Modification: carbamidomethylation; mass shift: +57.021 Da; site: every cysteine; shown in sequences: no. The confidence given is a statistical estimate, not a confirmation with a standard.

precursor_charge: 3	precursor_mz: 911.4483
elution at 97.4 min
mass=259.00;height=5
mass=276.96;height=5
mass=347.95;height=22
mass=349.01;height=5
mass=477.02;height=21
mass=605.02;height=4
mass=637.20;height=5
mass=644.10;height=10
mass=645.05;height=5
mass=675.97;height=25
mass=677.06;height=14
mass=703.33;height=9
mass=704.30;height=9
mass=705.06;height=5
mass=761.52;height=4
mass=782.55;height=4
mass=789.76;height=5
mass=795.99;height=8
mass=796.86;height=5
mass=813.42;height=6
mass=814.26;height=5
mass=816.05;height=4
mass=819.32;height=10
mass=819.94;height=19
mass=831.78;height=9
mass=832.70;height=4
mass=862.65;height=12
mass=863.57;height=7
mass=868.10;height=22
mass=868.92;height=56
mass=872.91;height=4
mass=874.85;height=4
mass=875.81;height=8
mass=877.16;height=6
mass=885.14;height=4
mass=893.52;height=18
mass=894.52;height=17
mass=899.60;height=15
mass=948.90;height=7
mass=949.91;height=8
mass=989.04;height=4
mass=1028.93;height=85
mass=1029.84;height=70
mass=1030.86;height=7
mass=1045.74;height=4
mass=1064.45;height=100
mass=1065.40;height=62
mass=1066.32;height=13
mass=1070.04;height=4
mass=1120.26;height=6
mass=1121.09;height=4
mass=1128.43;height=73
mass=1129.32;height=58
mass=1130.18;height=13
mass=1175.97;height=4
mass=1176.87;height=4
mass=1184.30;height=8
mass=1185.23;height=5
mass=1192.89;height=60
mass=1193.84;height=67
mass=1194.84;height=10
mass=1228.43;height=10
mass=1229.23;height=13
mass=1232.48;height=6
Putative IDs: {"[Acetyl]-SFAEQACAYAALILHDDGIPITGEK": "99%"}
Calculated monoisotopic mass: 2731.3163 Da | Intensity explained: 46% | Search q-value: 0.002 | Measured neutral mass: 2731.323 Da | Residues whose order the peaks leave open: S1-F2, A8-Y9, A10-L12, I13-I19, P20-G23, E24-K25
Ions assigned:
| m/z | ion |
|---|---|
| 644.10 | y6 |
| 704.30 | y13^2 |
| 831.78 | y16^2 |
| 948.90 | y18^2 |
| 1028.93 | y19^2 |
| 1064.45 | y20^2 |
| 1128.43 | y21^2 |
| 1192.89 | y22^2 |
| 1228.43 | y23^2 |
| 819.32 | y23^3 |
| 276.96 | b2 |
| 347.95 | b3 |
| 477.02 | b4 |
| 605.02 | b5 |
| 675.97 | b6 |
| 1070.04 | b9 |
| 1229.23 | b23^2 |
| 893.52 | b16-18^2 |
| 645.05 | y6+i |
| 677.06 | b6+i |

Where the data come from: Proteins were proteolysed with trypsin. The data were collected using CID fragmentation. Expect fragment mass errors of up to 0.5 m/z.